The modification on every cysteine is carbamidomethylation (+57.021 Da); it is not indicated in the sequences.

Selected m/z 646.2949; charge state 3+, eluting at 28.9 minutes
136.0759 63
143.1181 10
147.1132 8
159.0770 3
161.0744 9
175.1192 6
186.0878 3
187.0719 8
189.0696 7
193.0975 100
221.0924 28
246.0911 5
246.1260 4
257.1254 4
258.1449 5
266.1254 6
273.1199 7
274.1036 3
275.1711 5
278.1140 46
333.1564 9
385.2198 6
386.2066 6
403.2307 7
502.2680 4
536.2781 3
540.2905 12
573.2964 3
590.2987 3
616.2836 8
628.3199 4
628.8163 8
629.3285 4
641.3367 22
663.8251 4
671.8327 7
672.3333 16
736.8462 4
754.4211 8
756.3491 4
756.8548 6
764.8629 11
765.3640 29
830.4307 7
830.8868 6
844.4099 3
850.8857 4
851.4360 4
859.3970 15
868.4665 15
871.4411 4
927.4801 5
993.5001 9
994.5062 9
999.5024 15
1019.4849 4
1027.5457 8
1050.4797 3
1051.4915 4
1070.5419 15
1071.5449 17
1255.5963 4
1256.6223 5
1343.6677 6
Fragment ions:
147.11	y1 +K
275.17	y2 +Q
403.23	y3 +Q
540.29	y4 +H
641.34	y5 +T
754.42	y6 +I
868.47	y7 +N
999.50	y8 +M
1070.54	y9 +A
628.32	y11^2 +GQ
671.83	y12^2 +S
764.86	y14^2 +GE
221.09	b2 +GY
278.11	b3 +G
258.14	y2-NH3
385.22	y3-H2O
386.21	y3-NH3
851.44	y7-NH3
756.35	y14-NH3^2
193.10	a2
159.08	int(GE-CO)
161.07	int(GM-CO)
186.09	int(GQ)
187.07	int(GE)
189.07	int(GM)
246.09	int(MN)
257.13	int(QQ)
266.13	int(HQ)
273.12	int(SGQ)
274.10	int(GES)
136.08	imm Y
756.85	y14-NH3^2 isotope
1071.54	y9 isotope
Likeliest peptide: GYGMGESGQAMNITHQQK (prob. 99%)
Modifications: none
Calculated monoisotopic mass: 1935.8567 Da
Matched intensity: 69%
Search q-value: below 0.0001
Order taken from the database: G1-Y2, G5-E6, G8-Q9

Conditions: Material from Burkholderia sp. H5.7(2011) was analysed. The sample: strain: SRS-46; genome: SAMN08567954; material: cells; treatment: untreated (no uranium); dose: 0 µM uranium; time: 1 day; medium: 4 M medium with 0.04% yeast extract. Proteins were cut into peptides with trypsin. The instrument was Q Exactive.